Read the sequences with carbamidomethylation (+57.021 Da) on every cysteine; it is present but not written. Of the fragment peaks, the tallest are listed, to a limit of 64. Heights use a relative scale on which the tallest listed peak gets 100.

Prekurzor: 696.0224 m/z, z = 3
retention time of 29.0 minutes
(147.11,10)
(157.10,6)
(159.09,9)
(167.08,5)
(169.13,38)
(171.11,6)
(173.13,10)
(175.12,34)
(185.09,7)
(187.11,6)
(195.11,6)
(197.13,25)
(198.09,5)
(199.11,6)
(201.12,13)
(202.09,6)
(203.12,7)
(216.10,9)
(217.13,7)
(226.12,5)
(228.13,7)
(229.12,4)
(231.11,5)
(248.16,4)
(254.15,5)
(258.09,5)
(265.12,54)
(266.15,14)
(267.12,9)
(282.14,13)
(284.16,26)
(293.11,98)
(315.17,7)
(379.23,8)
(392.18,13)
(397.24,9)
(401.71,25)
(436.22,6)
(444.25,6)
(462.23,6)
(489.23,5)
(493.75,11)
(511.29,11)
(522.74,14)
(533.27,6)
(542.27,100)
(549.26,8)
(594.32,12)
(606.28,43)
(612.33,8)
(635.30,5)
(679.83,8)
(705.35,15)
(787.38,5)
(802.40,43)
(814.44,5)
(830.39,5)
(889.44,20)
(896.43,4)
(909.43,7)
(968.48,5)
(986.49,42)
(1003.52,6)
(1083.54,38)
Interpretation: YEVPVSLNTPPSPVGSTADR [confident]
Chemical formula: C91H144N24O32
Calculated monoisotopic mass: 2085.0378 Da
Error: +3.6 ppm
Cleavages seen: 12 of 19
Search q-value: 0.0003
Residues whose order the peaks leave open: Y1-E2, V5-T9, T17-D19
Assigned peaks:
- internal-VG, 157.10
- internal-PS-H2O, 167.08
- internal-VP-CO, 169.13
- internal-TP-CO, 171.11
- internal-SL-CO, 173.13
- y1, 175.12
- internal-PS, 185.09
- internal-VS, 187.11
- internal-PP, 195.11
- internal-VP, 197.13
- internal-NT-H2O, 198.09
- internal-TP, 199.11
- internal-SL, 201.12
- internal-NT, 216.10
- internal-LN, 228.13
- internal-EV, 229.12
- internal-PVG, 254.15
- a2, 265.12
- internal-PVS-H2O, 266.15
- internal-PPS, 282.14
- internal-PVS, 284.16
- b2, 293.11
- internal-SLN, 315.17
- b3, 392.18
- internal-PVSL, 397.24
- y8++, 401.71
- y9-H2O++, 436.22
- y4, 462.23
- b4, 489.23
- y10++, 493.75
- internal-PVSLN, 511.29
- y11-H2O++, 533.27
- y11++, 542.27
- y5, 549.26
- y6, 606.28
- internal-PVSLNT, 612.33
- y7, 705.35
- y8, 802.40
- y9, 889.44
- y10-H2O, 968.48
- y10, 986.49
- y11, 1083.54

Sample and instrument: The digesting enzyme was trypsin. The fragmentation method was HCD, and the measurements were made on Q Exactive.